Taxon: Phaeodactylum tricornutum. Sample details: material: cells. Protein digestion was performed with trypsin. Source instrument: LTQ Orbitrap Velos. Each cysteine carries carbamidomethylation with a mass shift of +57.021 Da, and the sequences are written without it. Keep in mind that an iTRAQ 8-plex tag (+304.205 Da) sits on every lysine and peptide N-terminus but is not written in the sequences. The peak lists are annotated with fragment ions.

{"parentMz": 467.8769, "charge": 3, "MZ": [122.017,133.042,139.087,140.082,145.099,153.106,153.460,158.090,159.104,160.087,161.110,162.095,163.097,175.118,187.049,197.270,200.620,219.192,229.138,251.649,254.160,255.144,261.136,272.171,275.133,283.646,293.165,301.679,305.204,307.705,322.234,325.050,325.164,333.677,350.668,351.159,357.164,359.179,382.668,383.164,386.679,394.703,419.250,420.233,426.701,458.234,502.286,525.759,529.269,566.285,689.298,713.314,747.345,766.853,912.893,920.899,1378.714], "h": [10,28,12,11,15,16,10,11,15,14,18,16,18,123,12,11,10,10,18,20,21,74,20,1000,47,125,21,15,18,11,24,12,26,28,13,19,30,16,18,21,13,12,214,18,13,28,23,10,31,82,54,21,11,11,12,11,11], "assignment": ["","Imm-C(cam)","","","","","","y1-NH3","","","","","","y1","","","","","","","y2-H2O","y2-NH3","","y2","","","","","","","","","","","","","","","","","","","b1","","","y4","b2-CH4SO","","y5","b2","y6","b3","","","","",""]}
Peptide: NM(ox)M(ox)CAADPR
Estimated probability: 99%
Could also be: none
Modifications: oxidation on M2 and oxidation on M3
Formula: C47[13C]7H92N17[15N]O19S3
Calculated monoisotopic mass: 1400.6153 Da
Error: -4.6 ppm
Bonds covered: 7 of 8
Observed mass: 1400.609 Da